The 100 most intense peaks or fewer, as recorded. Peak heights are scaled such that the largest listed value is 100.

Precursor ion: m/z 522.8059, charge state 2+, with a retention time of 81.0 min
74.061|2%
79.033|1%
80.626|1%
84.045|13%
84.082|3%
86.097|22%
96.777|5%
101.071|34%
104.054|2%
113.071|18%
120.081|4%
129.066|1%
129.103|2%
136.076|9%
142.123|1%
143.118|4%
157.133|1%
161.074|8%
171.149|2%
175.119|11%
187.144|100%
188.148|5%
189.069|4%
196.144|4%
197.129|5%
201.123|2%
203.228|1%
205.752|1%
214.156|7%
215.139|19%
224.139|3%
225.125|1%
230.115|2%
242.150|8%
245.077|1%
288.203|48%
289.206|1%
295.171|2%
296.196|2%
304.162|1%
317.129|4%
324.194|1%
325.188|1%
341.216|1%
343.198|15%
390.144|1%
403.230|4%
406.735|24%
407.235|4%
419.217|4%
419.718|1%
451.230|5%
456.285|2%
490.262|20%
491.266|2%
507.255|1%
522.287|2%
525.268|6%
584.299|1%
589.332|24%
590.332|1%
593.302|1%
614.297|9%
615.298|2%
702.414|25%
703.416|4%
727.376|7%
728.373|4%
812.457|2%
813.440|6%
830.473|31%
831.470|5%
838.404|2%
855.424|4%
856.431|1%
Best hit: TIQLVSDLR
Confidence: 0.99
Modified residues: none | Formula: C45H81N13O15 | Precursor error: -0.3 ppm | Explained intensity: 76% | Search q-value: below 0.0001 | Protein's organism: Escherichia coli | Neutral mass: 1043.597 Da | Order not fixed by the main ion series: T1-I2
Assigned peaks: {"74.06": "a1", "84.05": "Q-NH3 immonium", "86.10": "L/I immonium", "101.07": "Q immonium", "175.12": "y1", "187.14": "a2", "188.15": "a2 13C", "197.13": "b2-H2O", "214.16": "internal-IQ-CO", "215.14": "b2", "242.15": "internal-IQ", "288.20": "y2", "289.21": "y2 13C", "295.17": "y5++", "325.19": "b3-H2O", "341.22": "internal-QLV", "343.20": "b3", "403.23": "y3", "406.74": "y7-H2O++", "407.24": "y7-H2O++ 13C", "456.29": "b4", "490.26": "y4", "491.27": "y4 13C", "589.33": "y5", "590.33": "y5 13C", "702.41": "y6", "703.42": "y6 13C", "812.46": "y7-H2O", "813.44": "y7-NH3", "830.47": "y7", "831.47": "y7 13C"}

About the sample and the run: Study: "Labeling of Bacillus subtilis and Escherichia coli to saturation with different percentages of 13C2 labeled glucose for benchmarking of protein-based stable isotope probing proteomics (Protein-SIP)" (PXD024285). Species in the dataset: Escherichia coli and Bacillus subtilis subsp. subtilis 6051-HGW. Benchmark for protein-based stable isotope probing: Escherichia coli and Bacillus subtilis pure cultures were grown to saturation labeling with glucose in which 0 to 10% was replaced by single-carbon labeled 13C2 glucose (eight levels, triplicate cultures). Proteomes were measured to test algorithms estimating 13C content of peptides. Experimental condition: strain: K12; material: cells; medium: M9 minimal medium with glucose; treatment: glucose-2-13C labeling; dose: 0% 13C2 glucose (natural abundance). The sample was digested using trypsin. The instrument was Q Exactive Plus, and the fragmentation method was HCD.